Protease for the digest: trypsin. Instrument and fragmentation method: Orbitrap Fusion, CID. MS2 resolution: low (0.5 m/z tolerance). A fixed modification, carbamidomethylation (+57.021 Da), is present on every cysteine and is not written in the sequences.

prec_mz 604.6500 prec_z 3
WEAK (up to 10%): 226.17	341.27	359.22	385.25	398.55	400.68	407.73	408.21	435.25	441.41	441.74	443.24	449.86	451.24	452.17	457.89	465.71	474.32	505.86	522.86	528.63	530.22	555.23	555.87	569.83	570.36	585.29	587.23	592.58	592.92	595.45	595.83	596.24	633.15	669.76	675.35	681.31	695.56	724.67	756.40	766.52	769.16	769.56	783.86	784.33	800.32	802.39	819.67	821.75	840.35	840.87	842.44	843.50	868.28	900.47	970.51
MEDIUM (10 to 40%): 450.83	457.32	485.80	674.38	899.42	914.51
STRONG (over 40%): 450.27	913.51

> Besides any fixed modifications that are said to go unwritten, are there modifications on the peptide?
Negative.

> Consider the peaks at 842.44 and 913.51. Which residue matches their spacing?
Gap 71.07: alanine (A), residue mass 71.04.

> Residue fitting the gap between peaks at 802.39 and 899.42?
For a gap of 97.03, the match is proline (P), with residue mass 97.05.

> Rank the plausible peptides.
ITHVPFFAPQAEDLAR
Estimated probability: 0.99
Also possible: none

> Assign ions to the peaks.
226.17 [b4 2+], 359.22 [y3], 450.27 [y8 2+], 457.32 [b8 2+], 474.32 [y4], 485.80 [y9 2+], 505.86 [b9 2+], 569.83 [b10 2+], 585.29 [y5-H2O], 674.38 [y6], 675.35 [y6 iso1], 681.31 [y12 2+], 783.86 [b14 2+], 802.39 [y7], 842.44 [b7], 843.50 [b7 iso1], 899.42 [y8], 900.47 [y8 iso1], 913.51 [b8], 914.51 [b8 iso1], 970.51 [y9]

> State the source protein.
TIR domain-containing protein (AB1Y20_009135, A0AB34K170), residues 209 to 224.

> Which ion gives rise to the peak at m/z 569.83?
The signal at m/z 569.83 is annotated b10 2+: the first 10 residues (ITHVPFFAPQ), charge 2+.

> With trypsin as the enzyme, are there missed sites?
No missed sites.